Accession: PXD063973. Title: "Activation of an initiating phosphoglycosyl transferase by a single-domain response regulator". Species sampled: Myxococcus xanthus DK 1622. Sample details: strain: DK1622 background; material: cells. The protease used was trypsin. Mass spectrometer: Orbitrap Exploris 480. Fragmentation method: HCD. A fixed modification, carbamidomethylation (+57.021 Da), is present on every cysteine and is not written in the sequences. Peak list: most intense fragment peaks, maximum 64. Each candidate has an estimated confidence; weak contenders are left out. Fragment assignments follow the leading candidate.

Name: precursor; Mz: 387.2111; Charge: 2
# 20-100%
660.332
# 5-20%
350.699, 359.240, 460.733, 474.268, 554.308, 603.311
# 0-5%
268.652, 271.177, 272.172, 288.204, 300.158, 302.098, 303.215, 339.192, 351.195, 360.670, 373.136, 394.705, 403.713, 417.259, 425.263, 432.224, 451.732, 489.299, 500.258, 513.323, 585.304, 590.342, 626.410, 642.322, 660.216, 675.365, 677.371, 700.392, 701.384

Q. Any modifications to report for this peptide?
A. The answer is no.

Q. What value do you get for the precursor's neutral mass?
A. 772.408 Da. Working: subtract the proton mass 1.00728 from the m/z, then multiply by 2.

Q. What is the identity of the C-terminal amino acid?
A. Leucine or isoleucine (L/I).

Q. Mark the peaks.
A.
288.204	y2 +RI
359.240	y3 +A
474.268	y4 +D
660.332	y6 +AD
300.158	b3 +LAD
642.322	b6 +DAR
271.177	y2-NH3
302.098	int ADD
373.136	int ADDA

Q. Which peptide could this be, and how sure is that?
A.
1. LADDARI: 85%

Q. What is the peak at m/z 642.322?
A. You are looking at b6 at m/z 642.322, which corresponds to the first 6 residues (LADDAR), charge 1+.

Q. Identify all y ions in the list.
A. y2, y3, y4 and y6.